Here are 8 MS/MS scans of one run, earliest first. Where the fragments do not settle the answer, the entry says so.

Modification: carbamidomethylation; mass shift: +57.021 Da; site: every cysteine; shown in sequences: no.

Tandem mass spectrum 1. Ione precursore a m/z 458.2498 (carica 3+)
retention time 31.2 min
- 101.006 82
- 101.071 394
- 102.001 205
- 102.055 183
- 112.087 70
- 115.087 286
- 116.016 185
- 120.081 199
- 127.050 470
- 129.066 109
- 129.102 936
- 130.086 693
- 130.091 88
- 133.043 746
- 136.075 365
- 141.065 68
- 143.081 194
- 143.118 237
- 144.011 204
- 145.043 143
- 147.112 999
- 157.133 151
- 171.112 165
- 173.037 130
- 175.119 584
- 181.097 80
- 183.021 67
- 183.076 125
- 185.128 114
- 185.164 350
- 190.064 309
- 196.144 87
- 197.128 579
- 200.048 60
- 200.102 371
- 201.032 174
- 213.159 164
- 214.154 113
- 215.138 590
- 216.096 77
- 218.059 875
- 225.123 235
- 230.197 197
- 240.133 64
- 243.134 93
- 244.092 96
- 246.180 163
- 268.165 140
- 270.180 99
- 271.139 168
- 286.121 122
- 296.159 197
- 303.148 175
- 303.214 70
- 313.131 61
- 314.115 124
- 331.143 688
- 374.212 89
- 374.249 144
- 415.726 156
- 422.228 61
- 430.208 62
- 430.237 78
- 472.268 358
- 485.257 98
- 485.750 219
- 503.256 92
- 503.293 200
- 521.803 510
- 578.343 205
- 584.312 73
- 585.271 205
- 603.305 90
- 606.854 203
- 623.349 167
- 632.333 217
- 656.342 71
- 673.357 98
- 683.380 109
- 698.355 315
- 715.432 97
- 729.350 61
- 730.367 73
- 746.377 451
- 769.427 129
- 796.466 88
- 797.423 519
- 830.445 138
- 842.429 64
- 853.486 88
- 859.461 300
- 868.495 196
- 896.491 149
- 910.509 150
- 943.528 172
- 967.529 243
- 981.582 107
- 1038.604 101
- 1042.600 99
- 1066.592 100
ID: CGLVIGR[+14.0157]GGENVK
Probability correct: 0.85
Close rivals: none found
PTMs: methylation on R7
Fragment annotation:
147.11 → y1+ +K
246.18 → y2+ +V
603.31 → y6+
830.45 → y8+ +GR[+14.0157]
415.73 → y8++
943.53 → y9+ +I
472.27 → y9++
1042.60 → y10+ +V
521.80 → y10++
578.34 → y11++ +L
606.85 → y12++ +G
218.06 → b2+ +CG
331.14 → b3+ +L
430.21 → b4+ +V
129.10 → y1-H2O+
130.09 → y1-NH3+
200.05 → b2-H2O+
313.13 → b3-H2O+
133.04 → a1+
190.06 → a2+
303.15 → a3+
244.09 → GGE internal
270.18 → GLV internal
102.06 → E immonium

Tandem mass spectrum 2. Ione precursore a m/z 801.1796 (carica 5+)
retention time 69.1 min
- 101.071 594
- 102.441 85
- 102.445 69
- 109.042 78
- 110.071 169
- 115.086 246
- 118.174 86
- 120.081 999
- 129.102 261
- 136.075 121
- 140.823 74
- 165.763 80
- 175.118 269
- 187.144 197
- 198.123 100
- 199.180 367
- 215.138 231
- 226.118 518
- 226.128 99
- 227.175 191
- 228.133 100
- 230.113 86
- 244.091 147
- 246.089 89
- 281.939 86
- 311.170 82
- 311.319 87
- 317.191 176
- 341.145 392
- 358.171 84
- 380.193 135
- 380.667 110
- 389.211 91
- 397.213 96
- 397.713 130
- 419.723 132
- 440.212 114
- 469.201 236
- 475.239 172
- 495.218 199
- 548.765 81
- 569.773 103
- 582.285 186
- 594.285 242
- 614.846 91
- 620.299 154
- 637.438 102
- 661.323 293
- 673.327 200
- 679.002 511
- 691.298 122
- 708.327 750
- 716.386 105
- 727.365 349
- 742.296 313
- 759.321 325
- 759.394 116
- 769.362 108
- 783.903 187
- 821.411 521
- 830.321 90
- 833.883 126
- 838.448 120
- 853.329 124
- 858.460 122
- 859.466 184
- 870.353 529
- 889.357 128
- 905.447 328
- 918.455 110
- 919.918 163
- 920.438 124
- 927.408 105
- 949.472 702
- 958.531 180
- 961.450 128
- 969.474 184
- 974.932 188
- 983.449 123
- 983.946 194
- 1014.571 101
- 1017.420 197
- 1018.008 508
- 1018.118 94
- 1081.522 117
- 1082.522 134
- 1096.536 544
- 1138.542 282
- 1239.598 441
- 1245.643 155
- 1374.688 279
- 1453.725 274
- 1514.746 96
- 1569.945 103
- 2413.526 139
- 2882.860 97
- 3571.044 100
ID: LEHDVNIQFPDKDDGN[+0.9840]QPQDQITITGYEKNTEAAR isolated at M+1
Probability correct: 0.40
Close rivals: LEHDVNIQFPDKDDGNQPQDQITITGYEKNTEAAR isolated at M+2, 0.25; LEHDVNIQFPDKDDGNQ[+0.9840]PQDQITITGYEKNTEAAR isolated at M+1, 0.20
Either deamidation, or the instrument picked a heavier isotope.
Fragment annotation, assuming the first:
175.12 → y1+ +R
317.19 → y3+ +AA
661.32 → y6+ +NTE
918.46 → y8+ +EK
1081.52 → y9+ +Y
1138.54 → y10+ +G
569.77 → y10++
1239.60 → y11+ +T
620.30 → y11++
1453.73 → y13+ +TI
727.37 → y13++
783.90 → y14++ +I
905.45 → y16++ +DQ
969.47 → y17++ +Q
1018.01 → y18++ +P
679.00 → y18+++
380.19 → b3+ +LEH
495.22 → b4+ +D
594.29 → b5+ +V
708.33 → b6+ +N
821.41 → b7+ +I
949.47 → b8+ +Q
475.24 → b8++
1096.54 → b9+ +F
548.77 → b9++
833.88 → b14++
919.92 → b16++ +GN[+0.9840]
983.95 → b17++ +Q
691.30 → b6-NH3+
974.93 → b17-H2O++
215.14 → a2+
198.12 → QP-CO internal
226.12 → QP internal
228.13 → NI internal
244.09 → N[+0.9840]Q internal
341.15 → N[+0.9840]QP internal
469.20 → N[+0.9840]QPQ internal
582.29 → PQDQI internal
101.07 → Q immonium
110.07 → H immonium
120.08 → F immonium
136.08 → Y immonium
1082.52 → y9+ 13C

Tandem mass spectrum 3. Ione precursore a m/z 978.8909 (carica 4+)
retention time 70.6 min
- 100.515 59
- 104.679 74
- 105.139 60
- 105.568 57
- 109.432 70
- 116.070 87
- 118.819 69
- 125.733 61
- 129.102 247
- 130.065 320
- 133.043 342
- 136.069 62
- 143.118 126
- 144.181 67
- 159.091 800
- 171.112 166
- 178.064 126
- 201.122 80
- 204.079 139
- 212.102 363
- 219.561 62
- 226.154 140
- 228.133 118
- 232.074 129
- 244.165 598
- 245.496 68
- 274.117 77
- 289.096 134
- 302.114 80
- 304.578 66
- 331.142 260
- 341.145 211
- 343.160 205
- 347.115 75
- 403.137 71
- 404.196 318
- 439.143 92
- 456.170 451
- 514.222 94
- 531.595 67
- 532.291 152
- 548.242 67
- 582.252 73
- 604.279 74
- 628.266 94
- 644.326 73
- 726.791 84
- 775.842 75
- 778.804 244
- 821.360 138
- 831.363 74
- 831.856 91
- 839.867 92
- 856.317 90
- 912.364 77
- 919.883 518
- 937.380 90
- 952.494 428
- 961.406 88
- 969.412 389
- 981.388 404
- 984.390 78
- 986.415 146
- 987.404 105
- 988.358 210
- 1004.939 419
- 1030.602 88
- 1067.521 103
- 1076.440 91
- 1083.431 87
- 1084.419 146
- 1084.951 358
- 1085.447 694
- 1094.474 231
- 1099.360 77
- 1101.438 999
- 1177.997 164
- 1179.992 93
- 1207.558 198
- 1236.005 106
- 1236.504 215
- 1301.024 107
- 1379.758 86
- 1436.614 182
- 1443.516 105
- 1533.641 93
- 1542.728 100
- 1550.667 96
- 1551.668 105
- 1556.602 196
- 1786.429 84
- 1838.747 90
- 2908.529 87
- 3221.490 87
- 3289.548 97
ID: IGGDGNNKDDDPNEDWCAVCQNGGDLLCCEKCPK isolated at M+2
Probability correct: 0.98
Close rivals: none found
PTMs: only the fixed ones
Fragment annotation:
244.17 → y2+ +PK
404.20 → y3+ +C
532.29 → y4+ +K
821.36 → y6+ +CE
981.39 → y7+ +C
1094.47 → y8+ +L
1207.56 → y9+ +L
604.28 → y9++
1436.61 → y12+ +GGD
1550.67 → y13+ +N
775.84 → y13++
839.87 → y14++ +Q
1838.75 → y15+ +C
919.88 → y15++
969.41 → y16++ +V
1004.94 → y17++ +A
1084.95 → y18++ +C
1178.00 → y19++ +W
937.38 → y23+++
171.11 → b2+ +IG
228.13 → b3+ +G
343.16 → b4+ +D
514.22 → b6+ +GN
628.27 → b7+ +N
986.42 → b10+ +KDD
1101.44 → b11+ +D
1556.60 → b15+
778.80 → b15++
129.10 → y1-H2O+
226.15 → y2-H2O+
1533.64 → y13-NH3+
831.36 → y14-NH3++
1076.44 → y18-NH3++
1083.43 → b11-H2O+
1084.42 → b11-NH3+
143.12 → a2+
204.08 → CA-CO internal
212.10 → PN internal
232.07 → CA internal
274.12 → DW-CO internal
289.10 → CQ internal
302.11 → DW internal
331.14 → CAV internal
341.15 → PNE internal
347.12 → WC internal
403.14 → CQN internal
456.17 → DPNE internal
133.04 → C(cam) immonium
159.09 → W immonium
1085.45 → y18++ 13C
1551.67 → y13+ 13C

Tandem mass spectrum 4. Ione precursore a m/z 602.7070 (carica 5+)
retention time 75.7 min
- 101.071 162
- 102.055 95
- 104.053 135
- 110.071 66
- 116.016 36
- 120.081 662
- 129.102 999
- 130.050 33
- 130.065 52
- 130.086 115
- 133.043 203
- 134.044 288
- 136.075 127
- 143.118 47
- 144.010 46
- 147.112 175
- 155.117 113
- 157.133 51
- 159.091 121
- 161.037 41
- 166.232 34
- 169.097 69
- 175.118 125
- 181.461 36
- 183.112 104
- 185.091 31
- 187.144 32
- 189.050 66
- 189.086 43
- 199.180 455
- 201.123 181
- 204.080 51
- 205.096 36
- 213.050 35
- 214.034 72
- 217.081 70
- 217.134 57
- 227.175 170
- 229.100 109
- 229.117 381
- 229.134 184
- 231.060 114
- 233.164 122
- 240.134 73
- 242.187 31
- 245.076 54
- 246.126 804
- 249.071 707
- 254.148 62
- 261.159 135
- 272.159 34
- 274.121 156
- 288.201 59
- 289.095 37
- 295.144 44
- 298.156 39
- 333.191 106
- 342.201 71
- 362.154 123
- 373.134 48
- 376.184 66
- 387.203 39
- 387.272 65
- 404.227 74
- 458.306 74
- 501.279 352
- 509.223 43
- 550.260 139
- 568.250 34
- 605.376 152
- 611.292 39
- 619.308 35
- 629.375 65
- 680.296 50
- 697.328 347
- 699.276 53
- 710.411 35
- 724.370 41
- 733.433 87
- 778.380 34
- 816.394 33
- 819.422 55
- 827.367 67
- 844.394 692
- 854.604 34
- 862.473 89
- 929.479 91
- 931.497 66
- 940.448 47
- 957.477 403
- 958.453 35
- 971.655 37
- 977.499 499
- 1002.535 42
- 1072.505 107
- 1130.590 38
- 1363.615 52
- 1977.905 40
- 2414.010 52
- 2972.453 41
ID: CLLDTFKHTDEEFLKQASSQKPAWK isolated at M+2
Probability correct: 0.90
Close rivals: none found
PTMs: only the fixed ones
Fragment annotation:
147.11 → y1+ +K
333.19 → y2+ +W
404.23 → y3+ +A
501.28 → y4+ +P
629.38 → y5+ +K
931.50 → y8+ +SSQ
1002.54 → y9+ +A
1130.59 → y10+ +Q
274.12 → b2+ +CL
387.20 → b3+ +L
129.10 → y1-H2O+
130.09 → y1-NH3+
550.26 → b9-NH3++
133.04 → a1+
246.13 → a2+
342.20 → LLD internal
101.07 → Q immonium
102.06 → E immonium
110.07 → H immonium
120.08 → F immonium
159.09 → W immonium

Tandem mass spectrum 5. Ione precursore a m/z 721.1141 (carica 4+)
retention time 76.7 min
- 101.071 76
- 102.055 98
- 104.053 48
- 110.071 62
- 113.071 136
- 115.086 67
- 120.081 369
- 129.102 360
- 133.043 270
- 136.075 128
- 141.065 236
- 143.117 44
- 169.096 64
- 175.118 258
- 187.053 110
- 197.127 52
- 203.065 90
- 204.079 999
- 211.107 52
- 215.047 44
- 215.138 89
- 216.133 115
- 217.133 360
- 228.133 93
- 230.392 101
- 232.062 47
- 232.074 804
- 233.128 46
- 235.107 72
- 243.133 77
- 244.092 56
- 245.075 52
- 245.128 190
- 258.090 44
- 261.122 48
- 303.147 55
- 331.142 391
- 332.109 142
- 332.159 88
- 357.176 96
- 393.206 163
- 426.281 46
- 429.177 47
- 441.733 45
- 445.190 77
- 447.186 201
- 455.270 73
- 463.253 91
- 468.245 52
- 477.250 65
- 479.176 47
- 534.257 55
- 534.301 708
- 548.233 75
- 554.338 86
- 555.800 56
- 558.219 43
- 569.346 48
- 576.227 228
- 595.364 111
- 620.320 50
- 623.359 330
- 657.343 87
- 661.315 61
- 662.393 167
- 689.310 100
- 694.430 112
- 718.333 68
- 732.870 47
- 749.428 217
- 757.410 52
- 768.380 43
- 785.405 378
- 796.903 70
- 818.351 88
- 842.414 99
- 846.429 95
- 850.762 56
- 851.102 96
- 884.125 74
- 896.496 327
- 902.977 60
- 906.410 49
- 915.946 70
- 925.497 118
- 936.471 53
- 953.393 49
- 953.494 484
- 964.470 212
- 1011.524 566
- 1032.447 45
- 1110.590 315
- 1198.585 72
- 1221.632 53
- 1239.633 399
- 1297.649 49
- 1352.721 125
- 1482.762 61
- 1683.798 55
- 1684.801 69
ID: CAVGLRQPAPFSDEIEVDFSKPYVR isolated at M+1
Probability correct: 0.99
Close rivals: none found
PTMs: only the fixed ones
Fragment annotation:
175.12 → y1+ +R
534.30 → y4+ +PYV
662.39 → y5+ +K
749.43 → y6+ +S
896.50 → y7+ +F
1011.52 → y8+ +D
1110.59 → y9+ +V
555.80 → y9++
1239.63 → y10+ +E
620.32 → y10++
1352.72 → y11+ +I
842.41 → y14++ +SDE
915.95 → y15++ +F
964.47 → y16++ +P
850.76 → y22+++
232.07 → b2+ +CA
331.14 → b3+ +V
657.34 → b6+ +GLR
785.41 → b7+ +Q
393.21 → b7++
441.73 → b8++ +P
953.49 → b9+ +A
477.25 → b9++
1221.63 → y10-H2O+
732.87 → y12-NH3++
768.38 → b7-NH3+
936.47 → b9-NH3+
468.25 → b9-H2O++
133.04 → a1+
204.08 → a2+
303.15 → a3+
757.41 → a7+
925.50 → a9+
169.10 → PA internal
203.07 → SD internal
215.14 → EI-CO internal
216.13 → SK internal
217.13 → PF-CO internal
228.13 → AVG internal
233.13 → PY-CO internal
235.11 → FS internal
243.13 → EI internal
245.08 → DE internal
245.13 → PF internal
261.12 → PY internal
332.11 → SDE internal
332.16 → PFS internal
426.28 → VGLR internal
445.19 → SDEI internal
447.19 → PFSD internal
455.27 → GLRQ internal
479.18 → FSDE internal
576.23 → PFSDE internal
689.31 → PFSDEI internal
101.07 → Q immonium
102.06 → E immonium
120.08 → F immonium
136.08 → Y immonium
851.10 → y22+++ 13C

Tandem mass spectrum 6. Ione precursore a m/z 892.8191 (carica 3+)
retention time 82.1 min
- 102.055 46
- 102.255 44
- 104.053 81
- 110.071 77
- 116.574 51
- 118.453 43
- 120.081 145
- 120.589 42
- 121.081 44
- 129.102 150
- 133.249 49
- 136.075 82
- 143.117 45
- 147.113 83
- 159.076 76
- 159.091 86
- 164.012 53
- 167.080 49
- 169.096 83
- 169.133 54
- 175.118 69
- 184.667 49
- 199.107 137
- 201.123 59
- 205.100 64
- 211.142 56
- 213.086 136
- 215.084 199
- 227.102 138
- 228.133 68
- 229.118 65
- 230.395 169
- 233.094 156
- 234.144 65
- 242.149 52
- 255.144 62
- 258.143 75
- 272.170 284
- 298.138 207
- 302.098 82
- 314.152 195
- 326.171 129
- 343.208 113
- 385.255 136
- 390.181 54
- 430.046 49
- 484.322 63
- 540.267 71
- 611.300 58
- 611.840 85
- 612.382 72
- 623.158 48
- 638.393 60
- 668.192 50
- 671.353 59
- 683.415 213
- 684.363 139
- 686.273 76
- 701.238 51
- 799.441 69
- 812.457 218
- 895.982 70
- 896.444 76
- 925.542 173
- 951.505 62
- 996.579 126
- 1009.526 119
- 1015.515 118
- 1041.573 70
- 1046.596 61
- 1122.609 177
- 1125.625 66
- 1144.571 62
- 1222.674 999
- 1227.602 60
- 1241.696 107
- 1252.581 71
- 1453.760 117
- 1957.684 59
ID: MTVPKQTQTPDLLPEALEAQVLPR isolated at M+1
Probability correct: 0.99
Close rivals: none found
PTMs: none
Fragment annotation:
175.12 → y1+ +R
272.17 → y2+ +P
385.26 → y3+ +L
484.32 → y4+ +V
612.38 → y5+ +Q
683.42 → y6+ +A
812.46 → y7+ +E
925.54 → y8+ +L
996.58 → y9+ +A
1125.63 → y10+ +E
1222.67 → y11+ +P
611.84 → y11++
233.09 → b2+ +MT
1015.52 → b9+
1227.60 → b11+ +PD
1453.76 → b13+ +LL
255.14 → y2-NH3+
215.08 → b2-H2O+
314.15 → b3-H2O+
205.10 → a2+
199.11 → TP internal
201.12 → TV internal
211.14 → LP internal
213.09 → PD internal
227.10 → PE internal
228.13 → QV internal
229.12 → DL internal
298.14 → PEA internal
326.17 → PDL internal
540.27 → PEALE internal
611.30 → PEALEA internal
684.36 → PKQTQT internal
102.06 → E immonium
104.05 → M immonium

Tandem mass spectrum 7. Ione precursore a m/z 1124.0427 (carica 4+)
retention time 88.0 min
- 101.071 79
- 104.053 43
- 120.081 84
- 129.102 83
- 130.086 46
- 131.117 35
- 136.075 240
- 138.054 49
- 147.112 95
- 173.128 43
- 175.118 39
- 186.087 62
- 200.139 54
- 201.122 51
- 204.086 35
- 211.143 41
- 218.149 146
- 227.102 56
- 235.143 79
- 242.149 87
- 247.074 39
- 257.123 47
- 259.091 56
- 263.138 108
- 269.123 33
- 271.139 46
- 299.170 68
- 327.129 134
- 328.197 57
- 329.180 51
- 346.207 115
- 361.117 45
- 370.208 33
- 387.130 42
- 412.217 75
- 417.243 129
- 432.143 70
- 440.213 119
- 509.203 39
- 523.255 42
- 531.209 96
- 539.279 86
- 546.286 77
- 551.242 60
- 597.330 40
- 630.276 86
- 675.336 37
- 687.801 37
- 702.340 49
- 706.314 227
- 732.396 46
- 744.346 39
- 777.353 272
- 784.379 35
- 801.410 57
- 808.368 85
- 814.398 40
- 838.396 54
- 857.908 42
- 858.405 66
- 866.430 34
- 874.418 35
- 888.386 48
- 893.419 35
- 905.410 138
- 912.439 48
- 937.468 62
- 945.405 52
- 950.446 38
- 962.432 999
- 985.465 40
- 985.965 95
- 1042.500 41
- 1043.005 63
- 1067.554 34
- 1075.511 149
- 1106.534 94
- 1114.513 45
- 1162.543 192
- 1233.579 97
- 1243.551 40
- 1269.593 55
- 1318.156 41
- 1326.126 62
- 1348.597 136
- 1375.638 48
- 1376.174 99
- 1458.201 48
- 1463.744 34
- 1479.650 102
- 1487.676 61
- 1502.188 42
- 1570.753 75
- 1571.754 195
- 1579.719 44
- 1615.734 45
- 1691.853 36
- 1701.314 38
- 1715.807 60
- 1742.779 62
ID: HKQEDSLFEEMLQVANAIQPDNIVYVMDASIGQACEAQAK isolated at M+2
Probability correct: 0.98
Close rivals: none found
PTMs: only the fixed ones
Fragment annotation:
147.11 → y1+ +K
218.15 → y2+ +A
346.21 → y3+ +Q
417.24 → y4+ +A
546.29 → y5+ +E
706.31 → y6+ +C
777.35 → y7+ +A
905.41 → y8+ +Q
962.43 → y9+ +G
1075.51 → y10+ +I
1162.54 → y11+ +S
1233.58 → y12+ +A
1348.60 → y13+ +D
1479.65 → y14+ +M
523.26 → b4+
838.40 → b7+ +DSL
985.47 → b8+ +F
1114.51 → b9+ +E
1243.55 → b10+ +E
687.80 → b11++ +M
1487.68 → b12+ +L
744.35 → b12++
1615.73 → b13+ +Q
808.37 → b13++
857.91 → b14++ +V
893.42 → b15++ +A
950.45 → b16++ +N
985.97 → b17++ +A
1042.50 → b18++ +I
1106.53 → b19++ +Q
1269.59 → b22++ +PDN
1326.13 → b23++ +I
129.10 → y1-H2O+
130.09 → y1-NH3+
200.14 → y2-H2O+
201.12 → y2-NH3+
328.20 → y3-H2O+
329.18 → y3-NH3+
888.39 → y8-NH3+
945.41 → y9-NH3+
186.09 → AN internal
235.14 → VY-CO internal
242.15 → LQ internal
247.07 → MD internal
257.12 → ANA internal
259.09 → EE internal
263.14 → VY internal
271.14 → AQA internal
299.17 → QVA internal
327.13 → PDN internal
361.12 → ACE internal
370.21 → ANAI internal
440.21 → PDNI internal
509.20 → YVMD internal
539.28 → PDNIV internal
702.34 → PDNIVY internal
101.07 → Q immonium
104.05 → M immonium
120.08 → F immonium
136.08 → Y immonium
858.41 → b14++ 13C
1043.01 → b18++ 13C

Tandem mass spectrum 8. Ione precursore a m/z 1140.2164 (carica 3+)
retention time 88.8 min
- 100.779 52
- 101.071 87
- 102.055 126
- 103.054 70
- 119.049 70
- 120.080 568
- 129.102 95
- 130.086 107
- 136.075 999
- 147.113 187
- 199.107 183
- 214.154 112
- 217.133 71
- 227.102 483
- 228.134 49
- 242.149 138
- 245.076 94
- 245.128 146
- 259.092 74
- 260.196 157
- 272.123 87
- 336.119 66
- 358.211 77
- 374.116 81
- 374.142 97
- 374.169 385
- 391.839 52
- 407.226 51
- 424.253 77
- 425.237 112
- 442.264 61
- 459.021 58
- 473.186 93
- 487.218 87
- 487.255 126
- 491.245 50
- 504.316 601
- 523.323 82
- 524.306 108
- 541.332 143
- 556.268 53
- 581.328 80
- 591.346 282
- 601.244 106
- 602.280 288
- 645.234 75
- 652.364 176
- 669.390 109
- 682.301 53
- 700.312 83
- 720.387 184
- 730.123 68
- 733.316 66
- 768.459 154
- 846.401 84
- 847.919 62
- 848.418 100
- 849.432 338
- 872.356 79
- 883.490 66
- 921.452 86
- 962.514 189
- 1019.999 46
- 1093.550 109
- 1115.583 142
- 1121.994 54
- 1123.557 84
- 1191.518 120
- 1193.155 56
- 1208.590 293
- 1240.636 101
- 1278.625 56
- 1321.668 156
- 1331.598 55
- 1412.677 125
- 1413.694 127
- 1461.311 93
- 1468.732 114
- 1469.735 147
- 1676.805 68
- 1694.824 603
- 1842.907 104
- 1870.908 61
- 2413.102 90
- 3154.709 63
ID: QISLVGAVDEEVGDYFPEFLDMLEESPFLK isolated at M+2
Probability correct: 0.99
Close rivals: none found
PTMs: none
Fragment annotation:
147.11 → y1+ +K
260.20 → y2+ +L
504.32 → y4+ +PF
591.35 → y5+ +S
720.39 → y6+ +E
849.43 → y7+ +E
962.51 → y8+ +L
1093.55 → y9+ +M
1208.59 → y10+ +D
1321.67 → y11+ +L
1468.73 → y12+ +F
1694.82 → y14+ +PE
847.92 → y14++
921.45 → y15++ +F
242.15 → b2+ +QI
442.26 → b4+ +SL
541.33 → b5+ +V
669.39 → b7+ +GA
768.46 → b8+ +V
883.49 → b9+ +D
1240.64 → b12+ +EEV
1412.68 → b14+ +GD
129.10 → y1-H2O+
130.09 → y1-NH3+
1676.81 → y14-H2O+
424.25 → b4-H2O+
425.24 → b4-NH3+
523.32 → b5-H2O+
524.31 → b5-NH3+
581.33 → b6-NH3+
652.36 → b7-NH3+
1123.56 → b11-H2O+
101.07 → a1+
214.15 → a2+
199.11 → PE-CO internal
217.13 → FP-CO internal
227.10 → PE internal
228.13 → VGA internal
245.08 → DE internal
245.13 → FP internal
259.09 → EE internal
272.12 → VGD internal
336.12 → GDY internal
358.21 → PFL internal
374.12 → DEE internal
374.17 → FPE internal
473.19 → VDEE internal
487.26 → PEFL internal
602.28 → PEFLD internal
733.32 → PEFLDM internal
102.06 → E immonium
120.08 → F immonium
136.08 → Y immonium
848.42 → y14++ 13C
1469.74 → y12+ 13C

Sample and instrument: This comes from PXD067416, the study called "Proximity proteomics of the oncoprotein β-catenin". Species: Homo sapiens. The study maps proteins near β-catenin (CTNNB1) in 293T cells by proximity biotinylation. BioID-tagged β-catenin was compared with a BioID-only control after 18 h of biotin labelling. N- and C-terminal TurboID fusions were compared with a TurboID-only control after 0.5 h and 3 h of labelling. The sample: strain: HEK293T; material: cells, streptavidin pull-down of biotinylated proteins; treatment: biotin; dose: 500 µM biotin; time: 3 h biotin labelling; medium: DMEM with 10% fetal bovine serum. Proteins were cut into peptides with trypsin. Instrument: LTQ Orbitrap Velos (fragmentation by HCD).